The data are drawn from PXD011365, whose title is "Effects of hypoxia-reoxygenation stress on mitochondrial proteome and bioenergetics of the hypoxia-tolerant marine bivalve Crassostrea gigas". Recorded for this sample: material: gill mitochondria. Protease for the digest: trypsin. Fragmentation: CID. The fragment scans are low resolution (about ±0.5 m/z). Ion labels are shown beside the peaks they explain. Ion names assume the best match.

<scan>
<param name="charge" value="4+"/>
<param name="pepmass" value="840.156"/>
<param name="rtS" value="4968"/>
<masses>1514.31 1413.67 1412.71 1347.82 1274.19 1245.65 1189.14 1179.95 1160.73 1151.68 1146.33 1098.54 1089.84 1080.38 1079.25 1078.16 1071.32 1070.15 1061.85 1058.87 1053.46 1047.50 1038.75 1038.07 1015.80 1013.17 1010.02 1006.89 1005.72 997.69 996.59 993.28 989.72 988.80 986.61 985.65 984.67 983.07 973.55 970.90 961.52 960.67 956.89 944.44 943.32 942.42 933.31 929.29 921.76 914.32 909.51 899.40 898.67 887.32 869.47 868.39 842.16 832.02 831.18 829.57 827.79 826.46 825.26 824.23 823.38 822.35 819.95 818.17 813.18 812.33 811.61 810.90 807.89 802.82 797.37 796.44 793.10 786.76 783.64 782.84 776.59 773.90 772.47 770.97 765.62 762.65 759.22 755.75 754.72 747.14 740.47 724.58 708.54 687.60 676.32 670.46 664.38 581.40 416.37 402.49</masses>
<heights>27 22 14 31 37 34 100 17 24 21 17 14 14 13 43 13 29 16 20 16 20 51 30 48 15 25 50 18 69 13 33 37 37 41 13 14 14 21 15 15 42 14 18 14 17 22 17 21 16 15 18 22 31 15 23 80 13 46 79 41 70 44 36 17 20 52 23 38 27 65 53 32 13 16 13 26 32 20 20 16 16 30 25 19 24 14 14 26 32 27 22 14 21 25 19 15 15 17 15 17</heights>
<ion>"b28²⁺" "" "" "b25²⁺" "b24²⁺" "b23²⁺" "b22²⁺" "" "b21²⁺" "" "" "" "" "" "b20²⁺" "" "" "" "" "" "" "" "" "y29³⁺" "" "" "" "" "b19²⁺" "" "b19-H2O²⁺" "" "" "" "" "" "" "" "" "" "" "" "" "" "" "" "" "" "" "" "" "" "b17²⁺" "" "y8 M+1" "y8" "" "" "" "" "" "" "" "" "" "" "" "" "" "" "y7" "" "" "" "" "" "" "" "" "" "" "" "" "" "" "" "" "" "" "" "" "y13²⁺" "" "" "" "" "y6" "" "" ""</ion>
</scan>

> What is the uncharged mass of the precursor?
From (m/z − 1.00728) × 4 we get 3356.595 Da.

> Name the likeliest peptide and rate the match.
MDMAISALFDGDLSKAEDVFYGLGFMMALAK
Estimated confidence: 99%

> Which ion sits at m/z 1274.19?
The signal at m/z 1274.19 corresponds to b24²⁺, namely the first 24 residues (MDMAISALFDGDLSKAEDVFYGLG), charge 2+.

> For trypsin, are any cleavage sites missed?
After K15; 1 in total.

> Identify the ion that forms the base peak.
The signal at m/z 1189.14 corresponds to b22²⁺, namely the first 22 residues (MDMAISALFDGDLSKAEDVFYG), charge 2+.

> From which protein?
Uncharacterized protein (A0A8W8M9W7), residues 62 to 92; it is shared, with other genes numbering 1.